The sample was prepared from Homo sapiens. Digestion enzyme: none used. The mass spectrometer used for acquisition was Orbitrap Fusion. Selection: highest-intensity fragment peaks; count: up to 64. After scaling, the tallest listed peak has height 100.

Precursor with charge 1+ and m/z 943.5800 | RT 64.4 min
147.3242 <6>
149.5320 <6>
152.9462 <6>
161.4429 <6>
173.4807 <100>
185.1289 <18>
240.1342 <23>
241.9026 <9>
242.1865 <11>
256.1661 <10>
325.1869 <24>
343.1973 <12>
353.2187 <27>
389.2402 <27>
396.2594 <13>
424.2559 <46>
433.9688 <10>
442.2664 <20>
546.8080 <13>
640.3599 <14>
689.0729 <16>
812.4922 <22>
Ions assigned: 424.2559 b5-H2O+, 389.2402 y3+, 325.1869 b4-H2O+, 812.4922 b8+, 442.2664 b5+, 185.1289 b2+, 343.1973 b4+, 242.1865 int IK, 256.1661 b3+
Candidate sequences: {"ALASVIKEL": "confident"}
Chemical formula: C43H78N10O13 | Error: -2.4 ppm | Source protein: Intraflagellar transport protein 81 homolog (IFT81, Q8WYA0) | Taxon: Homo sapiens